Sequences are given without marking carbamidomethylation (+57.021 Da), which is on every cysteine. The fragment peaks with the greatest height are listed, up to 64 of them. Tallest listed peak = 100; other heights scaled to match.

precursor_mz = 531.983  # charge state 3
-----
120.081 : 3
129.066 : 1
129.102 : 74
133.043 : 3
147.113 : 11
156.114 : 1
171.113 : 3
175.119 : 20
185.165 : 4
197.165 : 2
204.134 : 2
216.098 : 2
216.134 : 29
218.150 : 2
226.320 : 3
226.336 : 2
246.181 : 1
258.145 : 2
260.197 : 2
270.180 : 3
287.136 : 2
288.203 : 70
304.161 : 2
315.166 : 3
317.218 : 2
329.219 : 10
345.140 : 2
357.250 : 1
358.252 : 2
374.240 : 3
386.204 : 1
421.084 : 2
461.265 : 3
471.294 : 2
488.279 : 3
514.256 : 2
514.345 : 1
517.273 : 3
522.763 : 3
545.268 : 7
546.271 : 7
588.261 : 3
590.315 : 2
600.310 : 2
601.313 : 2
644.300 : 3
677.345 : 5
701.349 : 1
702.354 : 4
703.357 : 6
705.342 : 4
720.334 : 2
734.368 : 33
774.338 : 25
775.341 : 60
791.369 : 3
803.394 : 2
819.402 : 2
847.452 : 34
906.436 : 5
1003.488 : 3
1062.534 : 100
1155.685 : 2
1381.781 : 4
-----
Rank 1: IVPEKGAGDKKPAVGK (90%)
Modified residues: none
Chemical formula: C71H124N20O21
Calculated mass: 1592.9250 Da
Share of listed intensity explained: 17%
Backbone bonds with an ion: 6 of 15
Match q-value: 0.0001
Annotated peaks:
-----
120.081 : 3 "unassigned"
129.066 : 1 "unassigned"
129.102 : 74 "y1-H2O"
133.043 : 3 "unassigned"
147.113 : 11 "y1"
156.114 : 1 "unassigned"
171.113 : 3 "unassigned"
175.119 : 20 "unassigned"
185.165 : 4 "a2"
197.165 : 2 "unassigned"
204.134 : 2 "y2"
216.098 : 2 "unassigned"
216.134 : 29 "unassigned"
218.150 : 2 "unassigned"
226.320 : 3 "unassigned"
226.336 : 2 "unassigned"
246.181 : 1 "unassigned"
258.145 : 2 "unassigned"
260.197 : 2 "unassigned"
270.180 : 3 "unassigned"
287.136 : 2 "unassigned"
288.203 : 70 "unassigned"
304.161 : 2 "unassigned"
315.166 : 3 "unassigned"
317.218 : 2 "unassigned"
329.219 : 10 "unassigned"
345.140 : 2 "unassigned"
357.250 : 1 "unassigned"
358.252 : 2 "unassigned"
374.240 : 3 "y4"
386.204 : 1 "unassigned"
421.084 : 2 "unassigned"
461.265 : 3 "y14+++"
471.294 : 2 "y5"
488.279 : 3 "unassigned"
514.256 : 2 "unassigned"
514.345 : 1 "unassigned"
517.273 : 3 "unassigned"
522.763 : 3 "unassigned"
545.268 : 7 "unassigned"
546.271 : 7 "unassigned"
588.261 : 3 "unassigned"
590.315 : 2 "unassigned"
600.310 : 2 "unassigned"
601.313 : 2 "unassigned"
644.300 : 3 "unassigned"
677.345 : 5 "unassigned"
701.349 : 1 "unassigned"
702.354 : 4 "unassigned"
703.357 : 6 "unassigned"
705.342 : 4 "unassigned"
720.334 : 2 "unassigned"
734.368 : 33 "unassigned"
774.338 : 25 "unassigned"
775.341 : 60 "unassigned"
791.369 : 3 "unassigned"
803.394 : 2 "unassigned"
819.402 : 2 "unassigned"
847.452 : 34 "unassigned"
906.436 : 5 "unassigned"
1003.488 : 3 "unassigned"
1062.534 : 100 "unassigned"
1155.685 : 2 "y12"
1381.781 : 4 "y14"
-----
Probably mixed in: SKIGSTDNIK/2 at m/z 531.79, with 216.134 b2 | 260.197 y2 | 329.219 b3 | 590.315 y5 | 677.345 y6 | 734.368 y7 | 803.394 b8 | 847.452 y8

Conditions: organism=Rattus norvegicus. Enzyme: trypsin. Instrument = Orbitrap Exploris 480.